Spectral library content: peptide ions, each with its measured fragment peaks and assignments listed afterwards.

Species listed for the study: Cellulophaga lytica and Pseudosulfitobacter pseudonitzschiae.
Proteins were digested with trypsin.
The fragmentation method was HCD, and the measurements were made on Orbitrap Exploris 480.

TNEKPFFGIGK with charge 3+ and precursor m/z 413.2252
515.330/999, 120.081/793 imm F, 765.430/758 y(7), 129.102/659 y(1)-H2O, 136.076/622, 283.144/460, 662.400/392, 374.240/392 y(4),
204.134/355 y(2), 444.294/248, 521.308/228 y(5), 642.400/190, 240.134/183, 568.808/168 y(10)(2+), 383.219/144 y(7)(2+), 216.099/135 b(2),
349.165/126, 668.378/125 y(6), 311.139/121, 147.113/121 y(1), 129.066/106, 449.221/97 internal PFFG, 201.124/97, 130.087/87 y(1)-NH3,
560.296/86 y(10)-NH3(2+), 175.120/85, 562.302/85 internal PFFGI, 169.098/83, 700.328/75 b(6)-NH3, 755.484/75, 282.184/73, 342.239/72,
357.252/71, 447.265/71 y(8)(2+), 712.381/70, 337.154/69, 321.171/68, 407.199/67, 406.867/67, 317.220/64 y(3)
Reliability: high

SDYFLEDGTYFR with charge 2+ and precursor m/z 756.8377
887.390/999 y(7), 1000.474/969 y(8), 136.076/867 imm Y, 366.130/585 b(3), 1147.541/482 y(9), 643.321/454 y(5), 283.144/177 internal YF-CO, 619.317/175,
120.081/152 imm F, 513.198/129 b(4), 311.139/128 internal YF, 203.066/112 b(2), 485.203/83 a(4), 175.120/78 y(1), 869.380/78 y(7)-H2O, 819.436/77,
732.400/65, 467.193/64, 233.165/60 internal FL-CO, 1310.611/59 y(10), 839.502/57, 885.452/52, 626.283/51 b(5), 586.297/48 y(4),
129.102/48, 518.269/47, 261.160/42 internal FL, 322.187/41 y(2), 938.574/40, 726.420/40, 175.072/39 a(2), 982.463/37 y(8)-H2O,
111.168/36, 320.125/36, 598.285/36 a(5), 495.188/34 b(4)-H2O, 985.519/34, 261.092/31, 870.371/31 y(7)-NH3, 390.205/30 internal FLE
Reliability: high